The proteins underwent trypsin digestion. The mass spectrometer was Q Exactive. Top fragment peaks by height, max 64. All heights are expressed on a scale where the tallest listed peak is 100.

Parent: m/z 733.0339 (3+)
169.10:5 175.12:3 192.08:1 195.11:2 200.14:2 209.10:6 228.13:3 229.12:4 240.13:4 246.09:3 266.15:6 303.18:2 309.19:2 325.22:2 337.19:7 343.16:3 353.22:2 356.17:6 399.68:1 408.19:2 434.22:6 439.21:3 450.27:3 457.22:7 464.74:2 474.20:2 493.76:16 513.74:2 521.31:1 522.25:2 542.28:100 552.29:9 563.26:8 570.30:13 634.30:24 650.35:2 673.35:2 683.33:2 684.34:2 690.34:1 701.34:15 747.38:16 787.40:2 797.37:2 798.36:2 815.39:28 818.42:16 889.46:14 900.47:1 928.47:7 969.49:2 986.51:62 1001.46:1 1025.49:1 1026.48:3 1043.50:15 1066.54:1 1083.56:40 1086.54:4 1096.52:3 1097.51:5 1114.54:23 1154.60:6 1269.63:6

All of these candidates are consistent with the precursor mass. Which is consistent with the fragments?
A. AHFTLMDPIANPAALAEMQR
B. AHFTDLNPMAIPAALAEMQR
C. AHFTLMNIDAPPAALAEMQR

Choose C, AHFTLMNIDAPPAALAEMQR.

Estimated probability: 0.99
Ions assigned: 175.12 y1 | 303.18 y2 | 434.22 y3 | 563.26 y4 | 634.30 y5 | 747.38 y6 | 818.42 y7 | 889.46 y8 | 986.51 y9 | 493.76 y9 2+ | 1083.56 y10 | 542.28 y10 2+ | 1154.60 y11 | 1269.63 y12 | 209.10 b2 | 356.17 b3 | 457.22 b4 | 570.30 b5 | 701.34 b6 | 815.39 b7 | 928.47 b8 | 464.74 b8 2+ | 1043.50 b9 | 522.25 b9 2+ | 1114.54 b10 | 690.34 b13 2+ | 969.49 y9-NH3 | 1066.54 y10-NH3 | 439.21 b4-H2O | 552.29 b5-H2O | 683.33 b6-H2O | 798.36 b7-NH3 | 399.68 b7-NH3 2+ | 1025.49 b9-H2O | 1026.48 b9-NH3 | 513.74 b9-NH3 2+ | 1096.52 b10-H2O | 1097.51 b10-NH3 | 673.35 a6 | 787.40 a7 | 900.47 a8 | 1086.54 a10 | 169.10 int. AP | 195.11 int. PP | 200.14 int. NI-CO | 228.13 int. NI | 229.12 int. ID | 240.13 int. PAA | 246.09 int. MN | 266.15 int. APP | 337.19 int. APPA | 343.16 int. NID | 353.22 int. PAAL | 450.27 int. PPAAL | 474.20 int. MNID | 521.31 int. PPAALA